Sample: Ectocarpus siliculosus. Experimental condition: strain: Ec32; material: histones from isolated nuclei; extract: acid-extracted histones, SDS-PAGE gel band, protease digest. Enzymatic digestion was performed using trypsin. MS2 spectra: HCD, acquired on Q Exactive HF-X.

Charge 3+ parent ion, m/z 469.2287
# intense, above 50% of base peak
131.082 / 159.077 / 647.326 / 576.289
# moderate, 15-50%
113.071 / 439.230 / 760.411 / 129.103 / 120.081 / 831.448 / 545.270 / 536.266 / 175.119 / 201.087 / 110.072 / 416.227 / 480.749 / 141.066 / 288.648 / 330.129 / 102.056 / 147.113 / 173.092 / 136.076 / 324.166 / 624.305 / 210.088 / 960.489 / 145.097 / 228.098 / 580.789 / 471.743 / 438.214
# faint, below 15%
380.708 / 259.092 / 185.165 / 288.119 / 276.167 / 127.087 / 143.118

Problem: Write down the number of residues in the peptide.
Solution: Number of residues: 13.

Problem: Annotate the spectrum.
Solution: 131.082 -> a2, 159.077 -> b2, 647.326 -> y5, 576.289 -> y4, 439.230 -> y3, 760.411 -> y6, 831.448 -> y7, 545.270 -> y9(2+), 536.266 -> y9-H2O(2+), 175.119 -> y1, 201.087 -> internal AE, 110.072 -> imm(H), 416.227 -> y7(2+), 480.749 -> y8(2+), 141.066 -> b2-H2O, 288.648 -> y4(2+), 330.129 -> internal AEE, 102.056 -> imm(E), 173.092 -> internal AE-CO, 136.076 -> imm(Y), 324.166 -> y5(2+), 624.305 -> y11(2+), 960.489 -> y8, 228.098 -> b3-H2O, 580.789 -> y10(2+), 471.743 -> y8-H2O(2+), 380.708 -> y6(2+), 259.092 -> internal EE, 288.119 -> internal SAE, 276.167 -> y2

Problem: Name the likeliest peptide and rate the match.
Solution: GTSAEEALAHYTR
ID confidence: 0.99

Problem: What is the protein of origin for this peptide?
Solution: Uncharacterized protein (Esi_0022_0160, D8LIK4), residues 303 to 315.

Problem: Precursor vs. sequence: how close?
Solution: m/z (calc) = 469.2284; error = +0.6 ppm.